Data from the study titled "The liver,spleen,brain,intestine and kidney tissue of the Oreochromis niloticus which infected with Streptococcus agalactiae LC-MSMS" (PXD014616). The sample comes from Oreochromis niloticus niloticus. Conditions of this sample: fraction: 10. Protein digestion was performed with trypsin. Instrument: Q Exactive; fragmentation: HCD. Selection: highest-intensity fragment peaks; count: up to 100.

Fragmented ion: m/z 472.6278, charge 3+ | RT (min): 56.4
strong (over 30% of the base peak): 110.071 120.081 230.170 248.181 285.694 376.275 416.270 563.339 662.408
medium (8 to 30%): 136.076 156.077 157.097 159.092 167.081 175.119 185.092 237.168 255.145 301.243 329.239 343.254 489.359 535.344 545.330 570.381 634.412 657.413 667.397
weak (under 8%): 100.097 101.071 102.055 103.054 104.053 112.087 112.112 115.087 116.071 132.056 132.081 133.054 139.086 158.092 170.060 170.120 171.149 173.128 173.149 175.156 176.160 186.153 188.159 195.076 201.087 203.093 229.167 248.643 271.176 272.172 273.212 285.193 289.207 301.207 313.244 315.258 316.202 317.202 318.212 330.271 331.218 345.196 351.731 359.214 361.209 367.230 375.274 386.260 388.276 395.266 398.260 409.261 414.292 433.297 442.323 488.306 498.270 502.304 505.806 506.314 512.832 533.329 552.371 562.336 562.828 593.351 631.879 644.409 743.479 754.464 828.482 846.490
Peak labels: [(376.275, "y1 +K[TMT6plex]"), (237.168, "y2²⁺ +P"), (570.381, "y3 +P"), (285.694, "y3²⁺"), (657.413, "y4 +S"), (754.464, "y5 +P"), (329.239, "b1 +[TMT6plex]-V"), (416.270, "b2 +S"), (563.339, "b3 +F"), (662.408, "b4 +V"), (846.490, "b6 +PS"), (552.371, "y3-H2O"), (398.260, "b2-H2O"), (545.330, "b3-H2O"), (828.482, "b6-H2O"), (301.243, "a1"), (388.276, "a2"), (535.344, "a3"), (634.412, "a4"), (157.097, "internal-PS-CO"), (167.081, "internal-PS-H2O"), (185.092, "internal-PS"), (120.081, "F immonium"), (230.170, "cleaved tag")]
Suggested sequence: [TMT6plex]-VSFVPSPPK[TMT6plex] (confidence 0.99)
Mods: a TMT 6/10/11-plex tag on the N-terminus and a TMT 6/10/11-plex tag on K9
Share of listed intensity explained: 60%
Bond coverage: 8 of 8
Protein match: Si:ch73-22o12.1 (si:ch73-22o12.1, I3K5Q3)
Taxon: Oreochromis niloticus